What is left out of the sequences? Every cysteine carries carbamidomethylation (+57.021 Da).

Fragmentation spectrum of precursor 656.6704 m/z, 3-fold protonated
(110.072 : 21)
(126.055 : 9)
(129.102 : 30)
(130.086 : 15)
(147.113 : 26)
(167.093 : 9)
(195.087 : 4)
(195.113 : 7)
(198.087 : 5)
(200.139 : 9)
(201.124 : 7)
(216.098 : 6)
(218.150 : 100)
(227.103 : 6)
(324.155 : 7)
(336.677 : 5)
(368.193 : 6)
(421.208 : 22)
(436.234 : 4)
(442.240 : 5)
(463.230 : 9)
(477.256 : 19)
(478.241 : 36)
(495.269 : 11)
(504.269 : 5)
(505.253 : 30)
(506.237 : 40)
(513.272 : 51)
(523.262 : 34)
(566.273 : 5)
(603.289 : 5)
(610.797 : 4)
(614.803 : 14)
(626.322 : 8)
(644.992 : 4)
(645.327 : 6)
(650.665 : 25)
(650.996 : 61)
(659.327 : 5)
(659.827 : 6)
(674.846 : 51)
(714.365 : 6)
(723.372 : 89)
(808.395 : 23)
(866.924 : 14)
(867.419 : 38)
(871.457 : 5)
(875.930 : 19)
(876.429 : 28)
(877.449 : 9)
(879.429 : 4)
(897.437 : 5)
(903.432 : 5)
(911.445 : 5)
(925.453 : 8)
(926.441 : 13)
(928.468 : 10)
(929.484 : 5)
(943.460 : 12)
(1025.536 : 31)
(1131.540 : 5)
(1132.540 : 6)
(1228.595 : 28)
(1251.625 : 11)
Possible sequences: {"QSLGHPPPEPGPDRVADAK": "high, 99%"}
PTMs: none | Monoisotopic mass: 1966.9861 Da | Mass error: +1.7 ppm | Matched intensity: 81% | Bonds covered: 9 of 18 | Taxon: Homo sapiens | Measured neutral mass: 1966.989 Da | Stretches of unproven order: Q1-S2, L3-H5, P8-E9, P10-G11, P12-A16
Peak assignments:
(110.072 : 21) [imm(H)]
(126.055 : 9) [none]
(129.102 : 30) [y1-H2O]
(130.086 : 15) [y1-NH3]
(147.113 : 26) [y1]
(167.093 : 9) [y3++]
(195.087 : 4) [internal-GH]
(195.113 : 7) [internal-PP]
(198.087 : 5) [b2-H2O]
(200.139 : 9) [y2-H2O]
(201.124 : 7) [y2-NH3]
(216.098 : 6) [b2]
(218.150 : 100) [y2]
(227.103 : 6) [internal-PE]
(324.155 : 7) [internal-PPE]
(336.677 : 5) [none]
(368.193 : 6) [b4-H2O]
(421.208 : 22) [internal-PPPE]
(436.234 : 4) [y8++]
(442.240 : 5) [internal-DRVA]
(463.230 : 9) [b9-H2O++]
(477.256 : 19) [none]
(478.241 : 36) [none]
(495.269 : 11) [a5]
(504.269 : 5) [y10-H2O++]
(505.253 : 30) [b5-H2O]
(506.237 : 40) [b5-NH3]
(513.272 : 51) [y10++]
(523.262 : 34) [b5]
(566.273 : 5) [none]
(603.289 : 5) [b6-NH3]
(610.797 : 4) [none]
(614.803 : 14) [none]
(626.322 : 8) [y12++]
(644.992 : 4) [none]
(645.327 : 6) [none]
(650.665 : 25) [p-H2O+++]
(650.996 : 61) [p-NH3+++]
(659.327 : 5) [none]
(659.827 : 6) [none]
(674.846 : 51) [y13++]
(714.365 : 6) [y14-H2O++]
(723.372 : 89) [y14++]
(808.395 : 23) [none]
(866.924 : 14) [b17-H2O++]
(867.419 : 38) [b17-NH3++]
(871.457 : 5) [y8]
(875.930 : 19) [b17++]
(876.429 : 28) [b17++ 13C]
(877.449 : 9) [none]
(879.429 : 4) [none]
(897.437 : 5) [none]
(903.432 : 5) [none]
(911.445 : 5) [b18++]
(925.453 : 8) [b9-H2O]
(926.441 : 13) [b9-NH3]
(928.468 : 10) [none]
(929.484 : 5) [none]
(943.460 : 12) [b9]
(1025.536 : 31) [y10]
(1131.540 : 5) [none]
(1132.540 : 6) [none]
(1228.595 : 28) [none]
(1251.625 : 11) [y12]

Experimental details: Source organism: Homo sapiens. Conditions of this sample: method: Q Exactive, LC-MS/MS. The protein sample was treated with trypsin for digestion. Method used for fragmentation: HCD.